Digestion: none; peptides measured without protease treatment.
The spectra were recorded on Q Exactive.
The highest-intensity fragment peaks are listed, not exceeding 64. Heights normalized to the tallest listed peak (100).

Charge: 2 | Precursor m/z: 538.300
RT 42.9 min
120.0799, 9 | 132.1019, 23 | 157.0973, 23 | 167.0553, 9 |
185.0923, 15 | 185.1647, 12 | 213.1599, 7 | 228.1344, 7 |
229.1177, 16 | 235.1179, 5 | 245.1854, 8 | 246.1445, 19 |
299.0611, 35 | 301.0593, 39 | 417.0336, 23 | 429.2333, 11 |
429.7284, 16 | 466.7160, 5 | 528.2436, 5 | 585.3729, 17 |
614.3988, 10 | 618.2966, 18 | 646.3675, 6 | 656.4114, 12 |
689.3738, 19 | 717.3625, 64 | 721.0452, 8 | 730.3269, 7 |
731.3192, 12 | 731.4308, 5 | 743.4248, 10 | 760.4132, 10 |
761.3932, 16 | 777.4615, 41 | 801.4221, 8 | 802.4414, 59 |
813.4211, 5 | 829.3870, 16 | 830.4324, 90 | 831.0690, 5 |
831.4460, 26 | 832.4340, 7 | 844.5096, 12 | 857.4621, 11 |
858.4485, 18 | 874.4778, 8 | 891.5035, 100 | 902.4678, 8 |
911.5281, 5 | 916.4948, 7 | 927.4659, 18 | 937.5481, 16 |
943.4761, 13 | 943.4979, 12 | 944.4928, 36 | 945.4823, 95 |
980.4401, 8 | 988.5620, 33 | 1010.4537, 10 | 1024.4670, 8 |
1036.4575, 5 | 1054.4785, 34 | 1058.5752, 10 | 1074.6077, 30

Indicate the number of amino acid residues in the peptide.
It has 9 residues.

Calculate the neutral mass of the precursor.
1074.585 Da, i.e. (m/z − 1.00728) × 2.

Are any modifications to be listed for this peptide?
No modifications to list.

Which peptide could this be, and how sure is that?
* SPNYRVINI (0.99)

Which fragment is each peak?
132.1019	y1
157.0973	a2
185.0923	b2
228.1344	y2-18
229.1177	y2-17
246.1445	y2
614.3988	y5
618.2966	b5
689.3738	a6
717.3625	b6
777.4615	y6
813.4211	b7-17
874.4778	y7-17
891.5035	y7
916.4948	a8
927.4659	b8-17
944.4928	b8
988.5620	y8

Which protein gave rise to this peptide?
Prolyl endopeptidase (PREP, P48147), residues 308 to 316.

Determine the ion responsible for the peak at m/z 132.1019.
m/z 132.1019 = y1; the last residue (I), charge 1+.